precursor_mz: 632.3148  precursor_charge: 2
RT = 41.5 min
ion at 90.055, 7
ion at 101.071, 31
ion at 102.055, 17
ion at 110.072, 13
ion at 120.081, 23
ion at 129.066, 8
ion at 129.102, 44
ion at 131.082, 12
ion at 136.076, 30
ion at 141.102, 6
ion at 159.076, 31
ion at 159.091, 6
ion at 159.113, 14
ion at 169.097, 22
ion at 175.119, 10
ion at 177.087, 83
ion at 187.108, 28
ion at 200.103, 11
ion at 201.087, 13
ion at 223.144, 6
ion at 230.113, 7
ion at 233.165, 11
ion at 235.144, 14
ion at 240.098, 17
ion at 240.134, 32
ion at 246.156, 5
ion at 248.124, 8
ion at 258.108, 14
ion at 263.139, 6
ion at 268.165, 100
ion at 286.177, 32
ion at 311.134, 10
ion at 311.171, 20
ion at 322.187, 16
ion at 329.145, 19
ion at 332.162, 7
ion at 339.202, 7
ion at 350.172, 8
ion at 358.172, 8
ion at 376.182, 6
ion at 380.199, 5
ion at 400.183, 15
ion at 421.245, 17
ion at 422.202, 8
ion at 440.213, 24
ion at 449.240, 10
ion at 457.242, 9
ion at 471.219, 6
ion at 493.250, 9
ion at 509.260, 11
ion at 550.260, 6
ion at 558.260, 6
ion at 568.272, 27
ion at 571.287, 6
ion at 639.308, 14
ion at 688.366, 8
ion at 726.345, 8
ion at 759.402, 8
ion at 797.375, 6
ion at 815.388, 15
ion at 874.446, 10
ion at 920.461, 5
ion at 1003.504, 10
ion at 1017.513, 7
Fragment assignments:
y(1) +A	90.055
y(2) +S	177.087
y(3) +A	248.124
y(4) +Q	376.182
y(9)	815.388
b(2) +VS	187.108
b(3) +V	286.177
b(4) +Y	449.240
b(7) +PAA	688.366
b(8) +A	759.402
y(2)-H2O	159.076
y(3)-H2O	230.113
y(4)-H2O	358.172
y(9)-H2O	797.375
b(2)-H2O	169.097
b(3)-H2O	268.165
a(2)	159.113
a(4)	421.245
internal-QA	200.103
internal-AE	201.087
internal-VY-CO	235.144
internal-EQ-H2O	240.098
internal-PAA	240.134
internal-EQ	258.108
internal-VY	263.139
internal-AEQ-H2O	311.134
internal-PAAA	311.171
internal-AEQ	329.145
internal-YPA	332.162
internal-SVY	350.172
internal-AAEQ	400.183
internal-PAAAE	440.213
internal-PAAAEQ	568.272
imm Q	101.071
imm E	102.055
imm Y	136.076
Putative peptide: VSVYPAAAEQASA - 99%
Modifications: none
Elemental formula: C55H86N14O20
Calculated monoisotopic mass: 1262.6143 Da
Precursor error: +0.6 ppm
Bond coverage: 9 of 12
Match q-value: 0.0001
Protein: Large ribosomal subunit protein bL27 (rpmA, Q1DC96)
Position in protein: 79-91
Organism: Myxococcus xanthus
Order taken from the database: V1-S2, P5-A7

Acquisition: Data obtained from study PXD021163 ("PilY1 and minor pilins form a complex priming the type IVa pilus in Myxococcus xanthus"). Origin (species): Myxococcus xanthus DK 1622. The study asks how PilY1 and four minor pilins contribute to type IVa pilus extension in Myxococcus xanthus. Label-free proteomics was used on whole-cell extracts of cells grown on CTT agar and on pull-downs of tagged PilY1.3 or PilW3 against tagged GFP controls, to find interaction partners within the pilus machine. Experimental condition: strain: DK1622 derivative. The protein sample was treated with trypsin for digestion. MS instrument: Q Exactive.